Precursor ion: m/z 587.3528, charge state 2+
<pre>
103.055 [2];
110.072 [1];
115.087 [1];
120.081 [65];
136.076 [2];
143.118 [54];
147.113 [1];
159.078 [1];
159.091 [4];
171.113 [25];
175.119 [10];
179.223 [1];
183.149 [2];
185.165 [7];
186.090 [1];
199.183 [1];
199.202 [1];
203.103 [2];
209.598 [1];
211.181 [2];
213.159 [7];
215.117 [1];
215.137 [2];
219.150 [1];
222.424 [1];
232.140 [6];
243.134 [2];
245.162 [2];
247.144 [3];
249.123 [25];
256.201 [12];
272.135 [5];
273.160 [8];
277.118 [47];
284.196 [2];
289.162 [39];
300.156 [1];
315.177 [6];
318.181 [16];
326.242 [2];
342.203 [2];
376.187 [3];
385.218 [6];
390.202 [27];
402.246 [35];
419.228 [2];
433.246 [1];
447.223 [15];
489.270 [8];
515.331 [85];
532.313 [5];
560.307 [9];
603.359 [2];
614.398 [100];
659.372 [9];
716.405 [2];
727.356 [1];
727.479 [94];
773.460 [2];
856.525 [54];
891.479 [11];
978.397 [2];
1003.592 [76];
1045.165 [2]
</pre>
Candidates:
1. AVFELVILGGR | high, 99%
Molecular formula: C55H92N14O14 | Mass error: -0.6 ppm | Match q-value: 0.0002 | Order not fixed by the main ion series: A1-V2
Interpreted peaks:
m/z 614.398: y6
m/z 727.479: y7
m/z 515.331: y5
m/z 1003.592: y9
m/z 120.081: Imm-F
m/z 143.118: a2
m/z 856.525: y8
m/z 277.118: internal-FE
m/z 289.162: y3
m/z 402.246: y4
m/z 390.202: internal-FEL
m/z 171.113: b2
m/z 249.123: internal-FE-28
m/z 318.181: b3
m/z 447.223: b4
m/z 175.119: y1
m/z 560.307: b5
m/z 659.372: b6
m/z 489.270: internal-VFEL
m/z 185.165: internal-LV-28
m/z 213.159: internal-LV
m/z 385.218: y4-17
m/z 232.140: y2
m/z 272.135: y3-17
m/z 532.313: a5
m/z 376.187: internal-VFE
m/z 247.144: internal-VF
m/z 419.228: a4
m/z 215.137: internal-EL-28
m/z 326.242: internal-LVI
m/z 342.203: internal-ELV
m/z 284.196: internal-ILG
m/z 243.134: internal-EL
m/z 219.150: internal-VF-28

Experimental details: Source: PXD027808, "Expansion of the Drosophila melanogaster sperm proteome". The sample derives from Drosophila melanogaster. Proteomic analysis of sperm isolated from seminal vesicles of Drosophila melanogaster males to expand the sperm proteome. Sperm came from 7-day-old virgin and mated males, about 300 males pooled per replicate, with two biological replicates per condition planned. The digestion used trypsin. For these measurements the instrument was Q Exactive.